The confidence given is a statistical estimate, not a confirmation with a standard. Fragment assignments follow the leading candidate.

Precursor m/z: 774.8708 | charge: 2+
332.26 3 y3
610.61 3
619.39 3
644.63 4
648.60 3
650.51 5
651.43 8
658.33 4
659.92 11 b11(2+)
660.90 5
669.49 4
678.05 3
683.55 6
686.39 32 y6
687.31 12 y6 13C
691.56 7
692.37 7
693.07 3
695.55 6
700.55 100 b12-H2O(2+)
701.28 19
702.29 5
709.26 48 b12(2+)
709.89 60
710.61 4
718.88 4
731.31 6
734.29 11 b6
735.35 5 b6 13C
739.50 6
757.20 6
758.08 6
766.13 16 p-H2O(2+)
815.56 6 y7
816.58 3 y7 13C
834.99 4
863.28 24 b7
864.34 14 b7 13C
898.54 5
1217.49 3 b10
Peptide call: HNGVYYEPEQTVL (confidence 0.90)
PTMs: none
Elemental formula: C70H101N17O23
Theoretical neutral mass: 1547.7256 Da
Mass error: +0.9 ppm
Explained intensity: 59%
Bond coverage: 5 of 12
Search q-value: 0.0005
Species: Homo sapiens

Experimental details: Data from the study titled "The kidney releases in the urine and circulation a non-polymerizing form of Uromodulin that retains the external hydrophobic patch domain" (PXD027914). Taxon: Homo sapiens. Experimental condition: method: Orbitrap Fusion Lumos, chymotrypsin digest, CID. enzyme=chymotrypsin. The fragmentation method was CID. Expect fragment mass errors of up to 0.5 m/z.